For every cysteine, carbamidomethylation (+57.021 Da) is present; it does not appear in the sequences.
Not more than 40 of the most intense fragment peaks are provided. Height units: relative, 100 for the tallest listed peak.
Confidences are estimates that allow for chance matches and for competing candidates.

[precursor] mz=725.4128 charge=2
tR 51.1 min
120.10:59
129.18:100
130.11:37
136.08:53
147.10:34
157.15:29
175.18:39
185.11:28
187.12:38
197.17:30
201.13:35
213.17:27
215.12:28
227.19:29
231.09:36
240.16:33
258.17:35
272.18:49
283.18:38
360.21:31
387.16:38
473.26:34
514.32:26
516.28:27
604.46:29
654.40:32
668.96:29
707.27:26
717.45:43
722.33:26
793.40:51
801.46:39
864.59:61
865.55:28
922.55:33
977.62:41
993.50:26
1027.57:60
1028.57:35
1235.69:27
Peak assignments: imm. F = 120.10, y1-H2O = 129.18, y1 = 147.10, a2 = 187.12, b2-H2O = 197.17, b2 = 215.12, b4 = 473.26, y5 = 604.46, y11^2 = 668.96, y6 = 717.45, y7 = 864.59, y7+i = 865.55, y8 = 977.62, y10 = 1235.69
Peptide call: LTEELFLSELKK
Est. probability: 99%
Backbone bonds with an ion: 7 of 11 | From protein: heme oxygenase (biliverdin-producing) (A0A913XLP4) | Species: Exaiptasia diaphana | Neutral mass: 1448.811 Da | Order not fixed by the main ion series: S8-K11

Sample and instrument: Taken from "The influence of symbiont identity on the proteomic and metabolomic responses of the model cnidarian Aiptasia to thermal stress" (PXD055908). The sample derives from Exaiptasia diaphana. Host fraction separated from symbionts by centrifugation, freeze-dried; proteins from metabolite-extraction pellet by filter-aided prep (SDC, reduction, alkylation, trypsin), C18 desalting; nanoLC C18 gradient, Orbitrap Fusion Lumos DDA top-20 HCD, ion-trap MS2. Experimental condition: material: host tissue fraction (symbionts removed). Proteins were cut into peptides with trypsin. Instrument: Orbitrap Fusion Lumos, HCD. Fragments were measured at unit resolution, so match them within 0.5 m/z.